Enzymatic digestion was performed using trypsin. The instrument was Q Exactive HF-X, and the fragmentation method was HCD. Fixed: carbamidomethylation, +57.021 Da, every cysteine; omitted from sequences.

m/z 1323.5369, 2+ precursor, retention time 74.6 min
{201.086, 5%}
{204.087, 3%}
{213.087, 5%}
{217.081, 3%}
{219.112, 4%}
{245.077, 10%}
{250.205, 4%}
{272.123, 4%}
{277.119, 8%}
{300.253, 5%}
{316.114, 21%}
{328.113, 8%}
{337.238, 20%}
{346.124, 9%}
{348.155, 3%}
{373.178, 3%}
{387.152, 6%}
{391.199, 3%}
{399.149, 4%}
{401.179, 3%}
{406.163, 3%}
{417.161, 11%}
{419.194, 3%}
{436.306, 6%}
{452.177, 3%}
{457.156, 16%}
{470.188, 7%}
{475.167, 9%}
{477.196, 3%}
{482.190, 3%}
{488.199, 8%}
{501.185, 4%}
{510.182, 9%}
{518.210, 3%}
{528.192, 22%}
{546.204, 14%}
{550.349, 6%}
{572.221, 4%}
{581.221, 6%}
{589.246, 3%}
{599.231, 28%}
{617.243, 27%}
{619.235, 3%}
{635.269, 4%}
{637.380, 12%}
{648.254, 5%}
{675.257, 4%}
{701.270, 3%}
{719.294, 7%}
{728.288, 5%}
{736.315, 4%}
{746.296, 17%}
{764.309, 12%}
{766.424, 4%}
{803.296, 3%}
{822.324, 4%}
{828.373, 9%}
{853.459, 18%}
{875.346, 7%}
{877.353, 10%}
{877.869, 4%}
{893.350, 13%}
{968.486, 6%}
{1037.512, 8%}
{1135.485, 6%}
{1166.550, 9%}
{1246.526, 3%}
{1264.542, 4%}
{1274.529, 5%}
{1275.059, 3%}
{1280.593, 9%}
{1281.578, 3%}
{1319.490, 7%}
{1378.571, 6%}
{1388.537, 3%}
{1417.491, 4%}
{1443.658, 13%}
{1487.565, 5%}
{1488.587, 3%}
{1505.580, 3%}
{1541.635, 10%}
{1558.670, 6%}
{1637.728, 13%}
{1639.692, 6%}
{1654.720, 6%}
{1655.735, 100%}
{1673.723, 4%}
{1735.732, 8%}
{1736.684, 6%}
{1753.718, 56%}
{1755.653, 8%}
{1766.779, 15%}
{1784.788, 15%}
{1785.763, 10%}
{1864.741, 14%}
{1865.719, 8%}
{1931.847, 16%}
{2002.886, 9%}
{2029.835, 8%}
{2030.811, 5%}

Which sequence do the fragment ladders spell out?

The precursor is at m/z 1323.5369, its charge is 2+, and its neutral mass is 2645.059 Da.

y fragments, read from the C-terminus, starting with one water and one proton (19.018):
y(n) 250.205: +231.187 = an unresolved gap
y(n) 337.238: +87.033 = S
y(n) 436.306: +99.068 = V
y(n) 550.349: +114.043 = N
y(n) 637.380: +87.031 = S
y(n) 766.424: +129.044 = E
y(n) 853.459: +87.035 = S
y(n) 968.486: +115.027 = D
y(n) 1135.485: +166.999 = S(+79.97)
y(n) 1264.542: +129.057 = E
y(n) 1378.571: +114.029 = N
y(n) 1541.635: +163.064 = Y
y(n) 1753.718: +212.083 = a gap (could be D + P, in either order)
y(n) 2029.835: +276.117 = a gap (could be E + F, in either order)
Final y -> MH+: 616.23 = an unresolved gap

b ladder from the N-terminus, baseline proton = 1.007:
b(n) 346.124: +345.117 = an unresolved gap
b(n) 475.167: +129.043 = E
b(n) 546.204: +71.037 = A
b(n) 617.243: +71.039 = A
b(n) 764.309: +147.066 = F
b(n) 893.350: +129.041 = E

Partial sequence: <345.117>EAAFE<212.083>YNES[+79.9663]DSESNVS<231.187>.

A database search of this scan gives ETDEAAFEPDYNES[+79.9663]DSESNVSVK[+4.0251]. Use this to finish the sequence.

ETD weighs 345.117, for the gap of 345.117.
PD weighs 212.080, for the gap of 212.083.
VK[+4.0251] weighs 231.188, for the gap of 231.187.
Whole peptide: calculated 2645.048 Da, measured 2645.059.

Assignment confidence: 0.99
What each peak is: 1655.735 -> y15-98, 1753.718 -> y15, 599.231 -> b6-18, 617.243 -> b6, 528.192 -> b5-18, 316.114 -> int. DEA, 337.238 -> y3, 853.459 -> y8, 746.296 -> b7-18, 1931.847 -> y17-98, 457.156 -> b4-18, 1784.788 -> y16-98, 546.204 -> b5, 1864.741 -> y16-18, 1443.658 -> y13-98, 893.350 -> b8, 764.309 -> b7, 637.380 -> y6, 417.161 -> int. TDEA, 1541.635 -> y13, 245.077 -> int. DE, 877.353 -> y15(2+), 828.373 -> y15-98(2+), 1166.550 -> y11-98, 2002.886 -> y18-98, 475.167 -> b4, 346.124 -> b3, 1280.593 -> y12-98, 2029.835 -> y17, 277.119 -> int. FE, 1037.512 -> y10-98, 1865.719 -> y16-17, 328.113 -> b3-18, 875.346 -> b8-18, 968.486 -> y9, 1135.485 -> y10, 1736.684 -> y15-17, 550.349 -> y5, 1378.571 -> y12, 387.152 -> int. DEAA, 436.306 -> y4, 1558.670 -> y14-98, 1274.529 -> precursor-98(2+), 213.087 -> b2-18, 201.086 -> int. EA, 250.205 -> y2, 766.424 -> y7, 219.112 -> int. AF, 736.315 -> a7, 1264.542 -> y11, 272.123 -> int. EAA, 217.081 -> int. TD, 518.210 -> a5, 1246.526 -> y11-18, 619.235 -> int. PDYNE, 419.194 -> int. EAAF, 348.155 -> int. AFE, 589.246 -> a6